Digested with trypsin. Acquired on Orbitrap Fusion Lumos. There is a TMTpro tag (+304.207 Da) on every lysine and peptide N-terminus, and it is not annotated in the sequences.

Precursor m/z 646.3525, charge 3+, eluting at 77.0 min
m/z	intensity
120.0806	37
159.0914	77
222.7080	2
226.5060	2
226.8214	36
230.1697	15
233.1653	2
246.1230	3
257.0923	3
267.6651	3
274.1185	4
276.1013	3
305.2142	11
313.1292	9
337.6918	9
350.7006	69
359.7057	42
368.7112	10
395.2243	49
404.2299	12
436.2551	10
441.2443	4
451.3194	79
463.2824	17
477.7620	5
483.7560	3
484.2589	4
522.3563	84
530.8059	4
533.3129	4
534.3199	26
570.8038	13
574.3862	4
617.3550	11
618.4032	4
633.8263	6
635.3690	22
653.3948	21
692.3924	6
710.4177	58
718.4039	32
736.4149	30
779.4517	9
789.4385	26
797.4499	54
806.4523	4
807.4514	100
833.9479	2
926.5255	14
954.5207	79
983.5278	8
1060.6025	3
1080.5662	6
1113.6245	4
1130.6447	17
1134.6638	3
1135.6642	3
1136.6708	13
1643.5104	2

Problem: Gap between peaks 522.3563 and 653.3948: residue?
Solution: gap=131.0385; residue=methionine (M); residue mass=131.0405

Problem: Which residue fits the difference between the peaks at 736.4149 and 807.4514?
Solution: The separation is 71.0365, consistent with alanine (A) at residue mass 71.0371.

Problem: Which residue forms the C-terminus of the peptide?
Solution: Lysine, written K.

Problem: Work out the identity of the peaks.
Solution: y1 = 451.32, y2 = 522.36, y3 = 653.39, y4 = 710.42, y5 = 797.45, y6 = 983.53, b2 = 463.28, b3 = 534.32, b4 = 635.37, b5 = 736.41, b6 = 807.45, b7 = 954.52, y6-NH3++ = 483.76, b4-H2O = 617.36, b5-H2O = 718.40, b6-H2O = 789.44, a6 = 779.45, a7 = 926.53, int(WS-CO) = 246.12, int(WS) = 274.12, int(SGM) = 276.10, immonium F = 120.08, immonium W = 159.09, intact tag = 305.21, y6-NH3++ isotope = 484.26

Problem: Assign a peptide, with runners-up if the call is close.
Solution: SAATTAFWSGMAK
Posterior probability: 99%

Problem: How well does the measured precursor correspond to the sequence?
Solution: Calculated m/z: 646.3531; error: -0.9 ppm.